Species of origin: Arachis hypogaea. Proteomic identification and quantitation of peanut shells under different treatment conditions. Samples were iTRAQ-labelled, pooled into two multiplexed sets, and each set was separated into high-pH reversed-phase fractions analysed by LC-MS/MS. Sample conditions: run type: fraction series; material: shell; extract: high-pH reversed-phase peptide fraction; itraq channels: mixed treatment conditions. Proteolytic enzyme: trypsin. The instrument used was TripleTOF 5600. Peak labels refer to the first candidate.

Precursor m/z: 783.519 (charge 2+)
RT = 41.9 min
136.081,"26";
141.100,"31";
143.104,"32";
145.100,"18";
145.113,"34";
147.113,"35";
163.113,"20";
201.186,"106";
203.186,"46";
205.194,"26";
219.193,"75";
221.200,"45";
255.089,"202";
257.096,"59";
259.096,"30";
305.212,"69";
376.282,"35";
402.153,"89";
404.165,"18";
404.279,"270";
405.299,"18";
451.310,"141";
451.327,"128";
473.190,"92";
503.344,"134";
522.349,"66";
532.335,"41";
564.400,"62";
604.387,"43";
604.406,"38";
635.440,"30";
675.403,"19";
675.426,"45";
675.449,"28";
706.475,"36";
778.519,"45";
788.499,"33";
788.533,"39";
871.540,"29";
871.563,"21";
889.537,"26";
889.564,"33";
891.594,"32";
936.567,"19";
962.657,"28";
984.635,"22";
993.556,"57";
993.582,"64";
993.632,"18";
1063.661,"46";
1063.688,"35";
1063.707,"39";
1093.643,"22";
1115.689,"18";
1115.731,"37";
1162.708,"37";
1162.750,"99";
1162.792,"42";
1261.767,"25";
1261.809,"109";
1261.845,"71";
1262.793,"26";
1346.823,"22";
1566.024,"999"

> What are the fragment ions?
ion	m/z
y1 +K[iTRAQ8plex]	451.310
y2 +L	564.400
y4 +TL	778.519
y6 +AL	962.657
y7 +T	1063.707
y8 +V	1162.792
b1 +[iTRAQ8plex]-V	404.279
b2 +V	503.344
b3 +T	604.406
b4 +A	675.426
b5 +L	788.533
b6 +T	889.564
b8 +LL	1115.731
b6-H2O	871.563
b7-H2O	984.635
a1	376.282
tag ion	305.212

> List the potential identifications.
  [iTRAQ8plex]-VVTALTLLK[iTRAQ8plex] (secure)

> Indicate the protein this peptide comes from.
proteasome endopeptidase complex (Ahy_A05g023278, A0A445D336), residues 130 to 138 (not unique: other genes encoding it, 1).

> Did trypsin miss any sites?
No.

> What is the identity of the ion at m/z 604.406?
At m/z 604.406 the ion is b3, which denotes the first 3 residues (VVT), charge 1+.